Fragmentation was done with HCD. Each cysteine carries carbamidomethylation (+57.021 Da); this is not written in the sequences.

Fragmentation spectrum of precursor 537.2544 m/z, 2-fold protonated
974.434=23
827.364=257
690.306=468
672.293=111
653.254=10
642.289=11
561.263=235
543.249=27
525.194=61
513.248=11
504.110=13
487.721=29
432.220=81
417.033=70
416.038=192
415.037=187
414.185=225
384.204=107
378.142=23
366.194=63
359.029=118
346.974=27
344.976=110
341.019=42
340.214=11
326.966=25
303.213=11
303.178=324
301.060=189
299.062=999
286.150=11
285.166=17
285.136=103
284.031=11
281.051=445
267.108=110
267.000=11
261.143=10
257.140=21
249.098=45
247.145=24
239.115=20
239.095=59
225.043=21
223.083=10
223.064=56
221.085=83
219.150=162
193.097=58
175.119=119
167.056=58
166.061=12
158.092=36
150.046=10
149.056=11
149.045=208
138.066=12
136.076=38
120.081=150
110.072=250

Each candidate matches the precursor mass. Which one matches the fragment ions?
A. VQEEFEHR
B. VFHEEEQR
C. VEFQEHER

B

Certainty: 99%
What each peak is:
y1+: 175.119
y2+: 303.178
y3+: 432.220
y4+: 561.263
y5+: 690.306
y6+: 827.364
y6++: 414.185
y7+: 974.434
y7++: 487.721
b2+: 247.145
b3+: 384.204
b4+: 513.248
b5+: 642.289
y1-NH3+: 158.092
y2-H2O+: 285.166
y2-NH3+: 286.150
y4-H2O+: 543.249
y5-H2O+: 672.293
b3-H2O+: 366.194
a2+: 219.150
int HE-CO: 239.115
int HE-H2O: 249.098
int FH-CO: 257.140
int HE: 267.108
int FH: 285.136
int HEEE: 525.194
immonium H: 110.072
immonium F: 120.081